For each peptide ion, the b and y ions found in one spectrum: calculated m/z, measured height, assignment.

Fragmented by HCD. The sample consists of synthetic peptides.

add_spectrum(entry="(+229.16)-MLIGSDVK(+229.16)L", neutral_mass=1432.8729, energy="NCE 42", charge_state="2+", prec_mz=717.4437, productMz=[361.211, 474.295, 489.360, 587.379, 588.428, 644.400, 651.896, 731.432, 790.487, 846.459, 847.509, 945.528, 960.593, 1073.677], height=[1000, 710, 270, 220, 310, 90, 30, 40, 50, 300, 240, 50, 100, 60], label=["b(1)", "b(2)", "y(2)", "b(3)", "y(3)", "b(4)", "b(8)++", "b(5)", "y(5)", "b(6)", "y(6)", "b(7)", "y(7)", "y(8)"])

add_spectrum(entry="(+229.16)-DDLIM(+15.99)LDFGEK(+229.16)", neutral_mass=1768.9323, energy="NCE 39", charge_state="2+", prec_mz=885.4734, productMz=[345.197, 376.276, 460.224, 505.318, 562.340, 573.308, 686.392, 709.408, 824.435, 833.428, 937.519, 1061.539], height=[240, 390, 1000, 70, 180, 490, 300, 370, 120, 30, 70, 20], label=["b(1)", "y(1)", "b(2)", "y(2)", "y(3)", "b(3)", "b(4)", "y(4)", "y(5)", "b(5)", "y(6)", "b(7)"])

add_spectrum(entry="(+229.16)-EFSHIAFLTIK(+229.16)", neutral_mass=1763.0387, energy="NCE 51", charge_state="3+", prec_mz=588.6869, productMz=[359.213, 365.690, 376.276, 422.232, 457.750, 489.360, 506.281, 590.407, 593.313, 703.492, 730.372], height=[580, 230, 390, 20, 10, 140, 600, 130, 1000, 30, 190], label=["b(1)", "b(4)++", "y(1)", "b(5)++", "b(6)++", "y(2)", "b(2)", "y(3)", "b(3)", "y(4)", "b(4)"])

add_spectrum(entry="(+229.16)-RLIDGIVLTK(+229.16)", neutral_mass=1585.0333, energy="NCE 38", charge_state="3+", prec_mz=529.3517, productMz=[193.639, 239.165, 250.181, 295.707, 306.723, 364.237, 376.276, 386.271, 392.748, 449.290, 477.323, 498.824, 555.366, 590.407, 605.890, 689.476, 727.466, 784.488, 859.581, 897.572, 996.640, 1109.724], height=[50, 20, 30, 20, 30, 1000, 350, 30, 460, 450, 850, 450, 120, 510, 20, 160, 80, 80, 100, 120, 60, 10], label=["b(1)++", "y(2)++", "b(2)++", "y(3)++", "b(3)++", "b(4)++", "y(1)", "b(1)", "b(5)++", "b(6)++", "y(2)", "b(7)++", "b(8)++", "y(3)", "b(9)++", "y(4)", "b(4)", "b(5)", "y(6)", "b(6)", "b(7)", "b(8)"])

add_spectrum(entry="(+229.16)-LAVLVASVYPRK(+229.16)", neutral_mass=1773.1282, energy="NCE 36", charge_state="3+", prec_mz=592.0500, productMz=[315.218, 343.254, 376.276, 396.750, 414.291, 446.284, 489.800, 513.360, 525.319, 574.853, 626.444, 629.430, 631.395, 680.929, 699.937, 716.448, 725.512, 792.493, 796.549, 883.581, 891.561, 978.593, 982.650, 1049.630, 1145.713, 1148.699, 1261.783, 1360.851, 1431.889], height=[146, 479, 312, 104, 354, 42, 62, 500, 125, 208, 792, 146, 417, 417, 83, 1000, 396, 167, 250, 312, 104, 271, 42, 500, 62, 333, 250, 62, 42], label=["y(3)++", "b(1)", "y(1)", "y(4)++", "b(2)", "y(5)++", "y(6)++", "b(3)", "y(7)++", "y(8)++", "b(4)", "y(3)", "y(9)++", "y(10)++", "b(11)++", "y(11)++", "b(5)", "y(4)", "b(6)", "b(7)", "y(5)", "y(6)", "b(8)", "y(7)", "b(9)", "y(8)", "y(9)", "y(10)", "y(11)"])

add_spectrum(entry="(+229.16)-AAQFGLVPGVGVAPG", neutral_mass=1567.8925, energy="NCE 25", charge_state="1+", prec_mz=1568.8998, productMz=[500.303, 647.371, 653.362, 704.393, 752.430, 817.477, 916.545, 1070.620, 1169.688, 1226.709, 1325.778, 1396.815], height=[30, 50, 220, 30, 20, 210, 1000, 30, 140, 30, 120, 170], label=["b(3)", "b(4)", "y(8)", "b(5)", "y(9)", "b(6)", "b(7)", "b(9)", "b(10)", "b(11)", "b(12)", "b(13)"])

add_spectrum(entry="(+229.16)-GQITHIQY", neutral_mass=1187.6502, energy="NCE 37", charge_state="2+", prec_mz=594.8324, productMz=[182.081, 287.192, 310.140, 383.724, 415.250, 440.266, 504.295, 528.334, 560.283, 629.382, 766.441, 879.525], height=[120, 30, 30, 410, 220, 60, 50, 320, 20, 1000, 370, 30], label=["y(1)", "b(1)", "y(2)", "b(5)++", "b(2)", "b(6)++", "b(7)++", "b(3)", "y(4)", "b(4)", "b(5)", "b(6)"])

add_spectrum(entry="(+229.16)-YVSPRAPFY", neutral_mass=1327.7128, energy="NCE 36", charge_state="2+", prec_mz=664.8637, productMz=[182.081, 329.150, 393.234, 416.748, 426.202, 452.266, 492.302, 497.239, 500.793, 574.327, 579.334, 653.341, 750.393, 832.488, 837.425, 936.494], height=[61, 245, 643, 1000, 469, 143, 571, 112, 51, 143, 979, 31, 347, 51, 428, 745], label=["y(1)", "y(2)", "b(1)", "b(5)++", "y(3)", "b(6)++", "b(2)", "y(4)", "b(7)++", "b(8)++", "b(3)", "y(5)", "y(6)", "b(5)", "y(7)", "y(8)"])

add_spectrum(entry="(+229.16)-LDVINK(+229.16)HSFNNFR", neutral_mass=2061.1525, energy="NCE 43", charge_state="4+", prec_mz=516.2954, productMz=[175.119, 322.187, 343.254, 426.936, 436.230, 455.947, 458.281, 461.220, 542.984, 550.273, 557.350, 571.371, 639.849, 670.434, 696.870, 697.342, 753.412, 784.374, 921.433], height=[170, 60, 110, 20, 60, 30, 1000, 10, 10, 150, 640, 300, 30, 100, 50, 160, 10, 200, 40], label=["y(1)", "y(2)", "b(1)", "b(7)+++", "y(3)", "b(8)+++", "b(2)", "y(7)++", "b(10)+++", "y(4)", "b(3)", "b(6)++", "y(8)++", "b(4)", "y(9)++", "y(5)", "y(10)++", "y(6)", "y(7)"])

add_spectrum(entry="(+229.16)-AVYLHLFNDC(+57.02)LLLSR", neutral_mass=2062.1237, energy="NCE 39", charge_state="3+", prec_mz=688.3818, productMz=[175.119, 262.151, 301.207, 375.235, 400.276, 407.245, 463.787, 488.319, 537.321, 563.339, 594.342, 601.403, 651.856, 676.423, 694.361, 731.871, 761.434, 813.482, 876.461, 990.504, 1137.572, 1250.656], height=[210, 90, 120, 90, 320, 860, 120, 90, 30, 710, 20, 30, 50, 1000, 10, 30, 170, 60, 60, 130, 190, 70], label=["y(1)", "y(2)", "b(1)", "y(3)", "b(2)", "b(5)++", "b(6)++", "y(4)", "b(7)++", "b(3)", "b(8)++", "y(5)", "b(9)++", "b(4)", "y(11)++", "b(10)++", "y(6)", "b(5)", "y(7)", "y(8)", "y(9)", "y(10)"])

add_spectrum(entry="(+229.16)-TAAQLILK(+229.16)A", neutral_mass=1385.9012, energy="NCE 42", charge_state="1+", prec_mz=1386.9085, productMz=[331.218, 402.255, 447.313, 473.292, 560.397, 601.351, 673.481, 714.435, 786.565, 827.519, 940.603], height=[220, 350, 120, 470, 90, 1000, 30, 440, 10, 120, 20], label=["b(1)", "b(2)", "y(2)", "b(3)", "y(3)", "b(4)", "y(4)", "b(5)", "y(5)", "b(6)", "b(7)"])

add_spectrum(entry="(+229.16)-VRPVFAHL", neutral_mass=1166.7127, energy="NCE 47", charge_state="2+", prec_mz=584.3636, productMz=[132.102, 269.161, 329.239, 340.198, 341.234, 414.768, 450.287, 485.340, 487.266, 582.393, 681.461, 828.529, 899.566], height=[38, 1000, 550, 100, 162, 200, 112, 350, 62, 50, 175, 413, 200], label=["y(1)", "y(2)", "b(1)", "y(3)", "b(4)++", "b(5)++", "b(6)++", "b(2)", "y(4)", "b(3)", "b(4)", "b(5)", "b(6)"])

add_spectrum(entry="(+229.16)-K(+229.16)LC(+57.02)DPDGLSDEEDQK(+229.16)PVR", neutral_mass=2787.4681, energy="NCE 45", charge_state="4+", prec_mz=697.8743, productMz=[175.119, 274.187, 294.218, 350.760, 364.753, 371.240, 428.782, 430.775, 488.289, 536.815, 550.817, 587.428, 594.328, 615.338, 622.839, 672.852, 679.381, 716.367, 728.498, 780.411, 801.420, 856.557, 858.934, 907.460, 971.584, 975.570, 1100.626, 1229.669, 1244.671, 1344.696, 1431.728, 1601.833], height=[350, 20, 130, 80, 20, 230, 300, 110, 1000, 20, 40, 90, 250, 100, 190, 10, 30, 30, 30, 50, 70, 110, 10, 30, 30, 80, 20, 40, 10, 20, 30, 10], label=["y(1)", "y(2)", "b(1)++", "b(2)++", "y(4)++", "y(3)", "y(5)++", "b(3)++", "b(4)++", "b(5)++", "y(7)++", "b(1)", "b(6)++", "y(8)++", "b(7)++", "y(9)++", "b(8)++", "y(10)++", "y(4)", "b(10)++", "y(12)++", "y(5)", "y(13)++", "y(14)++", "y(6)", "b(4)", "y(7)", "y(8)", "b(7)", "y(9)", "y(10)", "y(12)"])

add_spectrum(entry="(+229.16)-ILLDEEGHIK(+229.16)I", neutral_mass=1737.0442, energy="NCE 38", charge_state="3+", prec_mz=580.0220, productMz=[343.254, 370.255, 398.766, 456.338, 463.287, 489.360, 527.808, 568.811, 569.422, 585.322, 602.444, 625.353, 641.864, 684.449, 698.406, 739.503, 796.524, 813.492, 925.567, 942.535, 999.556, 1136.615, 1169.636], height=[140, 190, 100, 180, 30, 1000, 40, 290, 130, 20, 640, 40, 30, 440, 30, 70, 90, 230, 20, 190, 460, 20, 20], label=["b(1)", "y(4)++", "y(5)++", "b(2)", "y(6)++", "y(2)", "y(7)++", "b(8)++", "b(3)", "y(8)++", "y(3)", "b(9)++", "y(9)++", "b(4)", "y(10)++", "y(4)", "y(5)", "b(5)", "y(6)", "b(6)", "b(7)", "b(8)", "y(8)"])